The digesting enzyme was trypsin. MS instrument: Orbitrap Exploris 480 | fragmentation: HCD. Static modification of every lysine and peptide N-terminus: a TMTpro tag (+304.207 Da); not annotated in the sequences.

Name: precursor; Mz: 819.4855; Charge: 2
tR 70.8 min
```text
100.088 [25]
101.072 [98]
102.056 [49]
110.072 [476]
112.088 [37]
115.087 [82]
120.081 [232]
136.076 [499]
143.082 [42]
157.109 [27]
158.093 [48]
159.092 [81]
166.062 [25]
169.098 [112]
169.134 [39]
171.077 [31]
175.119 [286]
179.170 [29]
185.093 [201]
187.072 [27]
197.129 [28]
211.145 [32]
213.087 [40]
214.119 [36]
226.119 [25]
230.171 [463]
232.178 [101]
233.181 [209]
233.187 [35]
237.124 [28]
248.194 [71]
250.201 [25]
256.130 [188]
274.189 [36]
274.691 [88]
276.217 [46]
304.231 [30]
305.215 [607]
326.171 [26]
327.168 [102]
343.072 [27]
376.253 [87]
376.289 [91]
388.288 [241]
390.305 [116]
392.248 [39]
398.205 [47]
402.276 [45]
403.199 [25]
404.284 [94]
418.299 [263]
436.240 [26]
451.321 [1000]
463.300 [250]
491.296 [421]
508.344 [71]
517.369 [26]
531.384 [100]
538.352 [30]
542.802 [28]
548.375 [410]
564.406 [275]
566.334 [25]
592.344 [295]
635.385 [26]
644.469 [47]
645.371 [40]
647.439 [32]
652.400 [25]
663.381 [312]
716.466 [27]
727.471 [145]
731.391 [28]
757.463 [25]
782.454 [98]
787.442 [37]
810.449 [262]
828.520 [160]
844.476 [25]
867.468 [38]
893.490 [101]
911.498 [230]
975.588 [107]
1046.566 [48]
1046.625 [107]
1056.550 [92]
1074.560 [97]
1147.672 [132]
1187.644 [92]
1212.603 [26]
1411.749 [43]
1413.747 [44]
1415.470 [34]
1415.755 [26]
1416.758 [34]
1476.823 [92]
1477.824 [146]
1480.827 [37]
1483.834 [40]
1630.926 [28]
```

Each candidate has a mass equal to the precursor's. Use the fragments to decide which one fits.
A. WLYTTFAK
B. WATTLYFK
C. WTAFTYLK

Candidate C. b and y ions with a match: 4 for A, 6 for B and 14 for C.

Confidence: firm, 99%
Interpreted peaks:
- 451.321: y1
- 564.406: y2
- 727.471: y3
- 828.520: y4
- 975.588: y5
- 1046.625: y6
- 1147.672: y7
- 491.296: b1
- 592.344: b2
- 663.381: b3
- 810.449: b4
- 911.498: b5
- 1074.560: b6
- 1187.644: b7
- 645.371: b3-H2O
- 893.490: b5-H2O
- 1056.550: b6-H2O
- 463.300: a1
- 635.385: a3
- 782.454: a4
- 1046.566: a6
- 120.081: immonium F
- 136.076: immonium Y
- 159.092: immonium W
- 305.215: tag ion